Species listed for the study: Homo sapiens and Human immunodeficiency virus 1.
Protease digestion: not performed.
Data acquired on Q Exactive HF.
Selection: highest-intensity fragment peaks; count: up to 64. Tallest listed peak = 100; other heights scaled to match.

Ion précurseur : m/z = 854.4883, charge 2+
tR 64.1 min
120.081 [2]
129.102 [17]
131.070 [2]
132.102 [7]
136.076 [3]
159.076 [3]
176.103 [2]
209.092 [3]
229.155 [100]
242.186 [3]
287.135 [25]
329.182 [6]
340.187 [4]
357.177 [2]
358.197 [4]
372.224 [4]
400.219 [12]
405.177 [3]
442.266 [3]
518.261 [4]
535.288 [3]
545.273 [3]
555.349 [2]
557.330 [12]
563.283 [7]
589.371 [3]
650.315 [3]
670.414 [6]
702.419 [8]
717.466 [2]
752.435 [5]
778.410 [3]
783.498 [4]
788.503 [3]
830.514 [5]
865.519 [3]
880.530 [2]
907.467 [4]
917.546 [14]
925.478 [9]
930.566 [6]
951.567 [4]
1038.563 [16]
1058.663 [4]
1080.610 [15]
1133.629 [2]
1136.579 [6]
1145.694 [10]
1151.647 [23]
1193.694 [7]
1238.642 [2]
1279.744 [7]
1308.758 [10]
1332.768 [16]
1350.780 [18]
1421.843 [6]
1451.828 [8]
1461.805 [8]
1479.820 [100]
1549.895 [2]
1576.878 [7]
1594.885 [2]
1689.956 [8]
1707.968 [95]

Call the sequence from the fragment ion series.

Neutral mass 1706.962 Da (precursor m/z 854.4883, 2+).

y ladder as read from the C-terminus, with water plus a proton (19.018) as the base:
y1 132.102: +113.084 = L/I
y2 229.155: +97.053 = P
y3 358.197: +129.042 = E
y5 557.330: +199.133 = a gap (could be A + K, in either order)
y6 670.414: +113.084 = L/I
y7 783.498: +113.084 = L/I
y8 930.566: +147.068 = F
y9 1058.663: +128.097 = K
y10 1145.694: +87.031 = S
y11 1308.758: +163.064 = Y
y12 1421.843: +113.085 = L/I
y13 1549.895: +128.052 = Q
Last y ion to whole peptide (MH+): 158.07 = a gap (could be A + S, or G + T, in either order)

With a proton (1.007) as the starting point, the b ladder from the N-terminus reads:
b2 159.076: +158.069 = a gap (could be A + S, or G + T, in either order)
b3 287.135: +128.059 = Q
b4 400.219: +113.084 = L/I
b5 563.283: +163.064 = Y
b6 650.315: +87.032 = S
b7 778.410: +128.095 = K
b8 925.478: +147.068 = F
b9 1038.563: +113.085 = L/I
b10 1151.647: +113.084 = L/I
b11 1279.744: +128.097 = K
b12 1350.780: +71.036 = A
b13 1479.820: +129.040 = E
b14 1576.878: +97.058 = P
The last b ion falls 113.08 short of MH+ minus water, which corresponds to L/I

These singly charged ions give only part of the sequence: {158.069}QLYSKFLLKAEPL. L stands for leucine or isoleucine, which have the same mass.

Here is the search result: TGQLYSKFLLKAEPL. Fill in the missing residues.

Gap 158.069 -> TG (158.069)
Calculated mass 1706.961 Da; observed 1706.962 Da.

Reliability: firm, 99%
Fragment annotation: 120.081 Imm-F, 132.102 y1, 136.076 Imm-Y, 159.076 b2, 229.155 y2, 242.186 int LK, 287.135 b3, 329.182 int KAE, 340.187 y3-H2O, 358.197 y3, 372.224 a4, 400.219 b4, 442.266 int LKAE, 535.288 a5, 545.273 b5-H2O, 557.330 y5, 563.283 b5, 650.315 b6, 670.414 y6, 702.419 y12-H2O^2, 778.410 b7, 783.498 y7, 907.467 b8-H2O, 925.478 b8, 930.566 y8, 1038.563 b9, 1058.663 y9, 1133.629 b10-H2O, 1145.694 y10, 1151.647 b10, 1279.744 b11, 1308.758 y11, 1332.768 b12-H2O, 1350.780 b12, 1421.843 y12, 1451.828 a13, 1461.805 b13-H2O, 1479.820 b13, 1549.895 y13, 1576.878 b14, 1707.968 precursor